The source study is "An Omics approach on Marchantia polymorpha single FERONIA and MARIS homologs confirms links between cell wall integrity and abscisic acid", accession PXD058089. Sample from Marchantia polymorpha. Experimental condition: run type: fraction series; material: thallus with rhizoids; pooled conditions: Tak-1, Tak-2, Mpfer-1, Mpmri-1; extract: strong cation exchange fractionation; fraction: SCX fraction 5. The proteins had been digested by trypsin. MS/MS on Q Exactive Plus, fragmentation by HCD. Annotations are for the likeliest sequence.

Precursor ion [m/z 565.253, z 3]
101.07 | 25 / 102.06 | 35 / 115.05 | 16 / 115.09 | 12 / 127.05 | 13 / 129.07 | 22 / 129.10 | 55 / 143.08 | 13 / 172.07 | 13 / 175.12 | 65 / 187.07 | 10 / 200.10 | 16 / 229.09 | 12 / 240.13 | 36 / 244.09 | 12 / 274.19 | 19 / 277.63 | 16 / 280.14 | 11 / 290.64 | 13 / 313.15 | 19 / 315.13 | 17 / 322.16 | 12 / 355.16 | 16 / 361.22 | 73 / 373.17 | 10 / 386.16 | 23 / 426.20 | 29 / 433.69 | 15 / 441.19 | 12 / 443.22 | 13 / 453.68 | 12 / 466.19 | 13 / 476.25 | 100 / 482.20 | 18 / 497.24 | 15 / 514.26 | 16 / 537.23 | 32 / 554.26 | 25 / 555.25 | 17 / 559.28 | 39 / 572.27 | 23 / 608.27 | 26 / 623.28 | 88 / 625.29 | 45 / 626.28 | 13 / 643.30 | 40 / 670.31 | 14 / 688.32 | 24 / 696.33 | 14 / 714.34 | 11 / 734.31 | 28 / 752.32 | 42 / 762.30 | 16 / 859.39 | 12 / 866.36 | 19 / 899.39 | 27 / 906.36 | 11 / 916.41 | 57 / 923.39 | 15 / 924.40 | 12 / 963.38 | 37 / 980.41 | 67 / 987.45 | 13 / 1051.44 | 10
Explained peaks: 175.12 is y1, 274.19 is y2, 361.22 is y3, 476.25 is y4, 623.28 is y5, 752.32 is y6, 866.36 is y7, 433.69 is y7^2+, 923.39 is y8, 980.41 is y9, 1051.44 is y10, 373.17 is b3, 572.27 is b5, 643.30 is b6, 322.16 is b6^2+, 714.34 is b7, 559.28 is y5-CH4SO, 688.32 is y6-CH4SO, 734.31 is y6-H2O, 859.39 is y8-CH4SO, 906.36 is y8-NH3, 453.68 is y8-NH3^2+, 916.41 is y9-CH4SO, 963.38 is y9-NH3, 482.20 is y9-NH3^2+, 987.45 is y10-CH4SO, 240.13 is b2-H2O, 355.16 is b3-H2O, 426.20 is b4-H2O, 554.26 is b5-H2O, 277.63 is b5-H2O^2+, 625.29 is b6-H2O, 313.15 is b6-H2O^2+, 696.33 is b7-H2O, 102.06 is a1, 115.05 is int. GG, 115.09 is int. AA-CO, 129.07 is int. AG, 143.08 is int. AA, 172.07 is int. GN, 187.07 is int. DA, 200.10 is int. AQ, 229.09 is int. GGN, 244.09 is int. NE, 315.13 is int. DAQ, 386.16 is int. DAQA, 443.22 is int. KDAQ, 101.07 is Imm-Q
Interpretation: EKDAQAAGGNEM[+15.9949]DSVR
Reliability: 0.99
Modifications: oxidation on M12
Formula: C65H108N22O29S
Monoisotopic mass: 1692.7373 Da
Share of listed intensity explained: 81%
Bonds covered: 12 of 15
Neutral mass: 1692.737 Da
Order not shown by the fragments: E1-D3, A4-Q5